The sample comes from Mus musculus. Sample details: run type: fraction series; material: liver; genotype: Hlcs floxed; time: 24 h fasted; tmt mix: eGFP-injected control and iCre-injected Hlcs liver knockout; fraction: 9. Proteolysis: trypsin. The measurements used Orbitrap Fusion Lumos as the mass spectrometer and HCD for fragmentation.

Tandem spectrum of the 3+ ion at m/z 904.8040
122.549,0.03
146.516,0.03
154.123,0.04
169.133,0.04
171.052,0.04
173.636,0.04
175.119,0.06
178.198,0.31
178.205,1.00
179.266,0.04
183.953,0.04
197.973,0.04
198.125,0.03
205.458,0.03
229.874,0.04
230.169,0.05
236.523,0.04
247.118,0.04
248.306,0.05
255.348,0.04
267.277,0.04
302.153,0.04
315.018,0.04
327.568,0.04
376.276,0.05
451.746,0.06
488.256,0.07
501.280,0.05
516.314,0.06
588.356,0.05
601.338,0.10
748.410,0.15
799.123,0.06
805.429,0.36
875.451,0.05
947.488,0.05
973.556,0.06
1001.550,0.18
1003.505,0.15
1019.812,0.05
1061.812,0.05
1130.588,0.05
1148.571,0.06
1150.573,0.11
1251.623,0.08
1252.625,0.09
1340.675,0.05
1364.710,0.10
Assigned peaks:
175.119  y1
230.169  tag ion
488.256  b2
516.314  y4
601.338  b3
748.410  b4
805.429  b5
973.556  a7
1001.550  b7
1003.505  y9
1150.573  y10
1251.623  y11
1252.625  y11 isotope
1364.710  y12
Best hit: [+229.1629]-EEIFGPVM[+15.9949]SILTFGTEAEVLER
Assignment confidence: high
Competing matches: none
Calculated mass: 2711.3931 Da
Intensity explained: 37%
Bond coverage: 11 of 21
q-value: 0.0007
Species: Mus musculus
Neutral mass: 2711.390 Da